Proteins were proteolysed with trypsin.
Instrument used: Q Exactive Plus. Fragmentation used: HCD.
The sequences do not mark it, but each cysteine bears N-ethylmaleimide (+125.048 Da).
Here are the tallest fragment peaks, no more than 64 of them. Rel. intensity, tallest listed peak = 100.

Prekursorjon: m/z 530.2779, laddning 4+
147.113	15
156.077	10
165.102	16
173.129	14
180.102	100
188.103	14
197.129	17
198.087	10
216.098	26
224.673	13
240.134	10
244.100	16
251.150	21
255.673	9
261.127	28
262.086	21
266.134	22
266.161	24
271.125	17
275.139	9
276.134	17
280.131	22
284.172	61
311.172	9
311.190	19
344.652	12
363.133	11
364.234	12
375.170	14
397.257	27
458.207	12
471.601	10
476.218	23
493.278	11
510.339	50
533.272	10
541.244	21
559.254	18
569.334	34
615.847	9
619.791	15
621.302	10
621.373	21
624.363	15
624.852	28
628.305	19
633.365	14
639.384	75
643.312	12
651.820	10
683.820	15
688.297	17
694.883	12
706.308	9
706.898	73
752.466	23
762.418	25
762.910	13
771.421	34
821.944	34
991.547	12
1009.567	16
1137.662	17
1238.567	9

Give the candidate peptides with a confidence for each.
LM[Oxidation]NTTEFQKEQIELLHK
Chance of being right: 99%

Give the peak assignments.
y5 (639.384); y11(2+) (706.898); y2 (284.172); y4 (510.339); y9(2+) (569.334); y13(2+) (821.944); y12(2+) (771.421); y10-NH3(2+) (624.852); b2 (261.127); y3 (397.257); int. NT (216.098); y12-H2O(2+) (762.418); y2-H2O (266.161); y6 (752.466); b4 (476.218); int. M[Oxidation]N (262.086); y5-H2O (621.373); int. LH (251.150); y5-H2O(2+) (311.190); b5-H2O (559.254); y9 (1137.662); b6-H2O (688.297); b2-CH4SO (197.129); int. FQ (276.134); y8 (1009.567); y10-H2O(2+) (624.363); b10(2+) (619.791); y1 (147.113); b11(2+) (683.820); b3 (375.170); int. NT-CO (188.103); y10(2+) (633.365); y12-NH3(2+) (762.910); int. LLH (364.234); b4-H2O (458.207); int. M[Oxidation]NT (363.133); int. ELLH (493.278); int. NT-H2O (198.087); int. EFQK (533.272); y11(3+) (471.601); b3-CH4SO (311.172); y4(2+) (255.673); b6 (706.308); b10 (1238.567)

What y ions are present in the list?
y1, y2, y3, y4, y5, y6, y8, y9, y10, y11, y12 and y13.

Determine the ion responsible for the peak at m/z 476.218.
The signal at m/z 476.218 corresponds to b4, namely the first 4 residues (LMNT), charge 1+.